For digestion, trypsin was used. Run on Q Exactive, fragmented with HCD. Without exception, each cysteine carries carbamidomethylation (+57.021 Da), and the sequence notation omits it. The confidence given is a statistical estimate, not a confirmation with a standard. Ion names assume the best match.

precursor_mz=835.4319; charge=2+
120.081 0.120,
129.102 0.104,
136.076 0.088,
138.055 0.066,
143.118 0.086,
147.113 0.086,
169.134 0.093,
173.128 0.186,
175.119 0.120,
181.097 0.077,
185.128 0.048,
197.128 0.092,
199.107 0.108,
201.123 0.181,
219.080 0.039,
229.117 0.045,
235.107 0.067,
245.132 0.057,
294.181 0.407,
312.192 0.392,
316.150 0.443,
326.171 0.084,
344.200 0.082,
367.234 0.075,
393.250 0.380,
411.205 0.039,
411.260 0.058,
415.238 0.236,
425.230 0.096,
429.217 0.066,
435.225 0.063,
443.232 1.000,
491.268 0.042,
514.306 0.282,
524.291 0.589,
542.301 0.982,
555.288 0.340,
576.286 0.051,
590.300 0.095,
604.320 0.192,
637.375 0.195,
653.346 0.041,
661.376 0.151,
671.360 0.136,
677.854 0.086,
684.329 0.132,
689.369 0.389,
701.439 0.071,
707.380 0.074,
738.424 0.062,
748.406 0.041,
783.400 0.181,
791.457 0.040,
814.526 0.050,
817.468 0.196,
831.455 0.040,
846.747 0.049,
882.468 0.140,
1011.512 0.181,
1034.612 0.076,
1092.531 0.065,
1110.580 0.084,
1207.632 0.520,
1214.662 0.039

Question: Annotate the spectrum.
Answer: y(1) 175.119; y(5) 555.288; y(6) 684.329; y(7) 783.400; y(8) 882.468; y(9) 1011.512; y(10) 1110.580; y(11) 1207.632; y(11)(2+) 604.320; y(12)(2+) 677.854; b(2) 201.123; b(3) 316.150; a(2) 173.128; int(PVE) 326.171; int(FPV) 344.200; imm. F 120.081

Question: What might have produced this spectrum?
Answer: SLDFPVEVVEPGPER (0.90)